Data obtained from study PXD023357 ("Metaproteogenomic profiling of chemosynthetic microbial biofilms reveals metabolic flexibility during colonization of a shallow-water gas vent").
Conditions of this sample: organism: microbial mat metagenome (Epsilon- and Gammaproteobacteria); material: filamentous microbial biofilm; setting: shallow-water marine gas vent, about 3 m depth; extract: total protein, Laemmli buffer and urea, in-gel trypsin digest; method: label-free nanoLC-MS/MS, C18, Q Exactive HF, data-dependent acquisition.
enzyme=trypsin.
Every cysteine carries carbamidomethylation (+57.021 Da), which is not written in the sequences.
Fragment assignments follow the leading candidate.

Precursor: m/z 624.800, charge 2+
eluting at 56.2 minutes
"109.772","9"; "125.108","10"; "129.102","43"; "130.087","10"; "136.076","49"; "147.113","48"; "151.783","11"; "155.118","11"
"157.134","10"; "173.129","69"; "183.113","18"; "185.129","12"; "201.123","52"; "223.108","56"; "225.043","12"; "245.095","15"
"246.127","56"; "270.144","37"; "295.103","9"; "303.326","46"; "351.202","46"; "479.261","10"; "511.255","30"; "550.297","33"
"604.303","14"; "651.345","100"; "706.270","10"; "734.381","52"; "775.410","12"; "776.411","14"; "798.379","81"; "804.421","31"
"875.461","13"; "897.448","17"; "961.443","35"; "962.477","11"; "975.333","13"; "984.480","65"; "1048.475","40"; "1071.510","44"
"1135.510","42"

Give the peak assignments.
y1 +K 147.113; y3 +GF 351.202; y4 +Q 479.261; y5 +A 550.297; y6 +T 651.345; y7 +M(ox) 798.379; y8 +Y 961.443; y9 +S 1048.475; y10 +S 1135.510; b2 +LS 201.123; y1-H2O 129.102; y1-NH3 130.087; y7-CH4SO 734.381; y8-CH4SO 897.448; y9-CH4SO 984.480; y10-CH4SO 1071.510; b2-H2O 183.113; b3-H2O 270.144; a2 173.129; imm Y 136.076

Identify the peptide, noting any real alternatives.
LSSYM(ox)TAQGFK
Match confidence: confident, 99%

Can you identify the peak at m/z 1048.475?
That peak, m/z 1048.475, is y9: the last 9 residues (SYMTAQGFK), charge 1+.

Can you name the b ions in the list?
b2.